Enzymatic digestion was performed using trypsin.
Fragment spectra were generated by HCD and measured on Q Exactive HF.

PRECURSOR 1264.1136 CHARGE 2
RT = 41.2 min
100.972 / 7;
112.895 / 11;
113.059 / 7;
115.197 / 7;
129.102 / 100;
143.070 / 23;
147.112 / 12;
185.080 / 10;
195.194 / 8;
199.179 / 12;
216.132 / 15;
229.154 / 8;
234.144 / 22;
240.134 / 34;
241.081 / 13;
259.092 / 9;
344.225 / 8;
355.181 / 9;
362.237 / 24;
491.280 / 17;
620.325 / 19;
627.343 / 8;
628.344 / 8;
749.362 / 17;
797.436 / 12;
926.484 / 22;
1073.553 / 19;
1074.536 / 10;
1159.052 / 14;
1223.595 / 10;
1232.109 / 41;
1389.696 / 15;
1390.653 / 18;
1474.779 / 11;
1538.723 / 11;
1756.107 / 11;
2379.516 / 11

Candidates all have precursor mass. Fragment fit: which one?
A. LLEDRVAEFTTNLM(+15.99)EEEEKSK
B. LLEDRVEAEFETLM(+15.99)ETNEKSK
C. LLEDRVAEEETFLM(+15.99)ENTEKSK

Answer A: LLEDRVAEFTTNLM(+15.99)EEEEKSK.

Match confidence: 0.99
Assignments:
| m/z | ion |
|---|---|
| 129.102 | y1-H2O |
| 147.112 | y1 |
| 199.179 | a2 |
| 216.132 | y2-H2O |
| 234.144 | y2 |
| 344.225 | y3-H2O |
| 362.237 | y3 |
| 491.280 | y4 |
| 620.325 | y5 |
| 627.343 | b5 |
| 749.362 | y6 |
| 797.436 | b7 |
| 926.484 | b8 |
| 1073.553 | b9 |
| 1232.109 | p-CH4SO^2 |
| 1389.696 | b12 |
| 1390.653 | y12-CH4SO |